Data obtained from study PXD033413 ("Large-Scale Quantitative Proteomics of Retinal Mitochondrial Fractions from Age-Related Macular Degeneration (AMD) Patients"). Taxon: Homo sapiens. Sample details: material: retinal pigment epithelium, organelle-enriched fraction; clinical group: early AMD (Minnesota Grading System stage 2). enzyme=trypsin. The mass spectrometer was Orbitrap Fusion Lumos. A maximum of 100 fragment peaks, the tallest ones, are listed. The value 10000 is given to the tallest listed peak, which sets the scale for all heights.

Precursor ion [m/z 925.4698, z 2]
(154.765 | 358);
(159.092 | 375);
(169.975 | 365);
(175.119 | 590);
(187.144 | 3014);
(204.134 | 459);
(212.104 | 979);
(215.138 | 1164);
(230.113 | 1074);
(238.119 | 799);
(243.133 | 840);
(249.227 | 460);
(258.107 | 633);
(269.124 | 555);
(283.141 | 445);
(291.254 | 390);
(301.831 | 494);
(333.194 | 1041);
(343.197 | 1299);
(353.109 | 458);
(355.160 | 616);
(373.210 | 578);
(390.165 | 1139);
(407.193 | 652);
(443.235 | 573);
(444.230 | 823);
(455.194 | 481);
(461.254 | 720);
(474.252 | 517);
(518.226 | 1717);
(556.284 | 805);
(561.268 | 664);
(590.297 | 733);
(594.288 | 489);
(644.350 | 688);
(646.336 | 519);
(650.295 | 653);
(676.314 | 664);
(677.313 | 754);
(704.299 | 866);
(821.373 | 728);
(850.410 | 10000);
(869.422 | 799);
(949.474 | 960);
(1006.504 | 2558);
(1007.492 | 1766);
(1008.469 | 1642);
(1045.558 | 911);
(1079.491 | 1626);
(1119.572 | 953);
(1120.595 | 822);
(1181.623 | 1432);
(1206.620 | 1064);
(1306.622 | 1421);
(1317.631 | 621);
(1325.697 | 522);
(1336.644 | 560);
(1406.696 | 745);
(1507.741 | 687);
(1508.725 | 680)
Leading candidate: TIQTAESLGVPYEQWK (high)
Modified residues: none; Calculated monoisotopic mass: 1848.9258 Da; Mass error: -0.4 ppm; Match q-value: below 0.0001; Source protein: 6-phosphofructo-2-kinase/fructose-2,6-bisphosphatase 2 (PFKFB2, O60825); Organism: Homo sapiens; Measured neutral mass: 1848.925 Da; Residues the ladder does not order: T1-I2, A5-E6, P11-Y12, W15-K16
Ions assigned:
| m/z | ion |
|---|---|
| 333.194 | y2 |
| 461.254 | y3 |
| 590.297 | y4 |
| 850.410 | y6 |
| 949.474 | y7 |
| 1006.504 | y8 |
| 1119.572 | y9 |
| 1206.620 | y10 |
| 1406.696 | y12 |
| 1507.741 | y13 |
| 215.138 | b2 |
| 343.197 | b3 |
| 444.230 | y3-NH3 |
| 1317.631 | y11-H2O |
| 187.144 | a2 |
| 212.104 | int(QT-H2O) |
| 230.113 | int(QT) |
| 258.107 | int(EQ) |
| 390.165 | int(PYE) |
| 518.226 | int(PYEQ) |
| 704.299 | int(PYEQW) |
| 159.092 | immonium W |